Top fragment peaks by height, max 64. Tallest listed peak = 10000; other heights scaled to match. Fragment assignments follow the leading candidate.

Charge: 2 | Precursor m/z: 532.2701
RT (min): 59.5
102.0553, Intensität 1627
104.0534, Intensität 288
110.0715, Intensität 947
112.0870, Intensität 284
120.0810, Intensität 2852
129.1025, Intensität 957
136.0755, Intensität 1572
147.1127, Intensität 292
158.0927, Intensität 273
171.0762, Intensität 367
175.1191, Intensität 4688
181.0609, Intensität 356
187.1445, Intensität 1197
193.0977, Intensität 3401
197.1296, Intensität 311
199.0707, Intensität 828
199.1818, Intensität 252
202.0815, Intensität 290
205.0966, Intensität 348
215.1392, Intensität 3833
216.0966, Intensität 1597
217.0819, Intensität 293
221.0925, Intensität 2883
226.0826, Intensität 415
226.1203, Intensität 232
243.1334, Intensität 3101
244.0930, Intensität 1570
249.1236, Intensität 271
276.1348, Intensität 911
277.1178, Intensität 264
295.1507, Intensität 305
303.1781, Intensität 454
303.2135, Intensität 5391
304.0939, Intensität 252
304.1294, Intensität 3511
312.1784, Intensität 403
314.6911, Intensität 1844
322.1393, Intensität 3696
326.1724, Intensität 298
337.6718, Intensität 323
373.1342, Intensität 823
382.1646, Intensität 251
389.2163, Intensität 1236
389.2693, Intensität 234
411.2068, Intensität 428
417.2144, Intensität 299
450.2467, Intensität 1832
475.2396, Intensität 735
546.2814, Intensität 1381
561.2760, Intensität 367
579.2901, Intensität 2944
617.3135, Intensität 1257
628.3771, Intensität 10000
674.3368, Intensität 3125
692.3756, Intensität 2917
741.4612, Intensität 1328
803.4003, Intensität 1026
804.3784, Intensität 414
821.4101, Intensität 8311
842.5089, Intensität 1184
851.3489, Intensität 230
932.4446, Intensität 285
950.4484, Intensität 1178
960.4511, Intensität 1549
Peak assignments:
* 821.4101 = y7
* 175.1191 = y1
* 215.1392 = a2
* 674.3368 = y6
* 243.1334 = b2
* 120.0810 = immonium F
* 102.0553 = immonium E
* 136.0755 = immonium Y
* 546.2814 = y4
* 617.3135 = y5
* 950.4484 = y8
* 110.0715 = immonium H
* 276.1348 = int FGA
* 475.2396 = y3
* 411.2068 = y7²⁺
* 804.3784 = y7-NH3
* 312.1784 = y2
* 337.6718 = y6²⁺
* 295.1507 = y2-NH3
* 932.4446 = y8-H2O
* 112.0870 = immonium R-NH3
* 158.0927 = y1-NH3
Top hit: LEFGAAYHR
Certainty: almost certain
Modifications: none
Chemical formula: C49H70N14O13
Matched intensity: 40%
Cleavages seen: 8 of 8
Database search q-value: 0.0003
Measured neutral mass: 1062.526 Da
Order not fixed by the main ion series: none
Probable second peptide in the scan: GYTIPLDKR (2+, m/z 531.80): b2 221.0925, y2 303.2135, b3 322.1393, y5 628.3771, y6 741.4612, y7 842.5089

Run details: For digestion, trypsin was used. The spectra were recorded on Q Exactive.